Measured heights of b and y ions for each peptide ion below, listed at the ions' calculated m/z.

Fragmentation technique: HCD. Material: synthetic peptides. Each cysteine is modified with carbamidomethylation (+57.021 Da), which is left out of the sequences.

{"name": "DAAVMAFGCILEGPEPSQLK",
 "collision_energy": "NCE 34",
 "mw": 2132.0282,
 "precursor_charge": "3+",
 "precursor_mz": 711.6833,
 "mass": [147.113, 187.071, 258.108, 260.197, 357.177, 559.254, 572.340, 706.323, 798.436, 855.457, 984.500, 1097.584, 1210.668],
 "int": [4038, 6626, 10000, 2003, 2520, 1205, 8550, 1578, 3162, 8262, 4292, 1272, 1257],
 "ann": ["y1", "b2", "b3", "y2", "b4", "b6", "y5", "b7", "y7", "y8", "y9", "y10", "y11"]}

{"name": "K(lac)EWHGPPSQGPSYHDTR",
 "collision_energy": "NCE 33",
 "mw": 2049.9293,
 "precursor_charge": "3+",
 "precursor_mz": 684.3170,
 "mass": [175.119, 264.630, 276.167, 330.166, 346.162, 355.666, 389.678, 391.194, 404.193, 438.204, 452.719, 466.715, 496.235, 516.245, 528.253, 530.744, 588.775, 622.786, 653.304, 671.313, 691.316, 699.823, 710.326, 768.353, 778.348, 807.378, 875.401, 888.392, 932.422, 991.463, 1060.481, 1119.522, 1147.513, 1176.543, 1244.565, 1341.618, 1398.640],
 "int": [1543, 1296, 10000, 2048, 301, 869, 511, 1670, 2025, 2727, 694, 2695, 785, 1481, 3367, 270, 820, 650, 1893, 2499, 2786, 911, 3950, 969, 3164, 1046, 5259, 686, 7163, 906, 1194, 1573, 1466, 1725, 1816, 304, 390],
 "ann": ["y1", "y4^2+", "y2", "b2", "y5^2+", "b5^2+", "y6^2+", "y3", "b6^2+", "y7^2+", "b7^2+", "y8^2+", "b8^2+", "b3", "y4", "y9^2+", "b10^2+", "y11^2+", "b4", "y12^2+", "y5", "y13^2+", "b5", "y14^2+", "y6", "b6", "y7", "b15^2+", "y8", "b8", "y9", "b9", "y10", "b10", "y11", "y12", "y13"]}

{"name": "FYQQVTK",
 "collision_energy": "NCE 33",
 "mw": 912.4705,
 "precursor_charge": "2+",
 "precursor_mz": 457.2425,
 "mass": [147.113, 248.160, 311.139, 347.229, 383.708, 439.198, 475.287, 567.256, 603.346, 666.325, 766.409],
 "int": [4395, 6567, 1687, 4087, 320, 723, 3831, 402, 8423, 285, 10000],
 "ann": ["y1", "y2", "b2", "y3", "y6^2+", "b3", "y4", "b4", "y5", "b5", "y6"]}

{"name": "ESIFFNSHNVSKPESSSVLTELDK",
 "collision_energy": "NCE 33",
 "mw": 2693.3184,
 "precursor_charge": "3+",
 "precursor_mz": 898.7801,
 "mass": [147.113, 217.082, 262.140, 330.166, 375.224, 477.234, 504.266, 605.314, 652.833, 718.398, 817.467, 866.952, 904.499, 935.481, 978.997, 991.531, 1036.019, 1076.480, 1078.563, 1109.553, 1175.548, 1183.087, 1207.605, 1304.658, 1390.675, 1519.785],
 "int": [4507, 4458, 2236, 2961, 3462, 598, 1438, 3931, 4062, 2839, 1054, 1674, 1317, 1423, 2079, 1919, 1593, 1298, 4709, 4211, 2164, 2964, 2032, 10000, 997, 2094],
 "ann": ["y1", "b2", "y2", "b3", "y3", "b4", "y4", "y5", "y12^2+", "y6", "y7", "y16^2+", "y8", "y17^2+", "y18^2+", "y9", "y19^2+", "b9", "y10", "y20^2+", "b10", "y21^2+", "y11", "y12", "b12", "y14"]}

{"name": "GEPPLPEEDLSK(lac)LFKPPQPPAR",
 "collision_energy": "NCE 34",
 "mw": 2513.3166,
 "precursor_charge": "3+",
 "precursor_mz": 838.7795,
 "mass": [175.119, 187.071, 284.124, 333.190, 343.209, 381.177, 381.716, 440.262, 445.764, 494.261, 519.298, 568.320, 575.840, 665.373, 762.426, 775.956, 833.470, 890.521, 897.991, 962.512, 1011.039, 1037.589, 1067.581, 1116.107, 1150.673, 1164.634, 1350.789, 1437.821, 1550.905],
 "int": [1144, 371, 431, 247, 145, 362, 1798, 1315, 293, 236, 118, 101, 109, 1129, 10000, 187, 132, 1343, 260, 179, 2844, 1558, 328, 402, 688, 342, 216, 355, 133],
 "ann": ["y1", "b2", "b3", "y6^2+", "y3", "b4", "y7^2+", "y4", "y8^2+", "b5", "y9^2+", "y5", "y10^2+", "y6", "y7", "y13^2+", "y14^2+", "y8", "y15^2+", "y16^2+", "y17^2+", "y9", "y18^2+", "y19^2+", "y10", "y20^2+", "y11", "y12", "y13"]}

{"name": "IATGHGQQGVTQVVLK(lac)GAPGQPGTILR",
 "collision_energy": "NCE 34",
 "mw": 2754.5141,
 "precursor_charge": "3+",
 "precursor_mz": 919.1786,
 "mass": [175.119, 185.128, 286.176, 288.203, 425.712, 469.775, 475.246, 525.770, 559.356, 589.799, 639.333, 656.409, 665.337, 688.868, 784.468, 793.395, 841.489, 850.417, 938.542, 949.485, 1009.579, 1050.533, 1066.600, 1178.591, 1266.716, 1277.660, 1376.728, 1379.801, 1478.869, 1489.812],
 "int": [1268, 298, 731, 454, 322, 718, 317, 483, 157, 1694, 1331, 2927, 706, 331, 327, 702, 831, 615, 10000, 1777, 1339, 522, 6377, 1060, 1859, 1262, 1140, 1141, 361, 1002],
 "ann": ["y1", "b2", "b3", "y2", "b9^2+", "y9^2+", "b10^2+", "b11^2+", "y5", "b12^2+", "b13^2+", "y6", "b7", "b14^2+", "y7", "b8", "y8", "b9", "y9", "b10", "y10", "b11", "y11", "b12", "y12", "b13", "b14", "y13", "y14", "b15"]}

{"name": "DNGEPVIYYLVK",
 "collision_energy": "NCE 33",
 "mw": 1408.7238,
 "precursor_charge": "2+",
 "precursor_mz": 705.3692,
 "mass": [147.113, 230.077, 246.181, 287.099, 359.265, 416.141, 497.802, 522.329, 685.392, 798.476, 897.544, 994.597, 1123.640, 1180.661],
 "int": [2474, 6313, 1115, 5791, 1004, 646, 1212, 2042, 2783, 2886, 1230, 10000, 254, 773],
 "ann": ["y1", "b2", "y2", "b3", "y3", "b4", "y8^2+", "y4", "y5", "y6", "y7", "y8", "y9", "y10"]}

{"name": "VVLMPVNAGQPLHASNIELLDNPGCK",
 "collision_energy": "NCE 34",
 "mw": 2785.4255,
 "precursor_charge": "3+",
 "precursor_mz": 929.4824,
 "mass": [147.113, 199.144, 307.143, 312.228, 461.218, 575.261, 690.288, 784.380, 803.372, 889.449, 916.456, 1045.498, 1074.529, 1124.063, 1158.582, 1172.589, 1238.110, 1359.657, 1430.694, 1567.753, 1777.890],
 "int": [1285, 10000, 803, 7363, 5596, 2261, 1026, 594, 1661, 712, 1266, 1676, 1219, 584, 746, 4402, 779, 1447, 1500, 1152, 1450],
 "ann": ["y1", "b2", "y2", "b3", "y4", "y5", "y6", "y14^2+", "y7", "y16^2+", "y8", "y9", "y20^2+", "y21^2+", "y10", "y22^2+", "y23^2+", "y12", "y13", "y14", "y16"]}

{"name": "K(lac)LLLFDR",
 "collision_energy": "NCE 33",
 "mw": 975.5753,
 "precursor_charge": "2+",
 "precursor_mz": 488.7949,
 "mass": [175.119, 290.146, 314.207, 427.292, 437.214, 550.298, 663.382, 776.466],
 "int": [2578, 369, 1675, 1390, 1770, 3401, 10000, 3391],
 "ann": ["y1", "y2", "b2", "b3", "y3", "y4", "y5", "y6"]}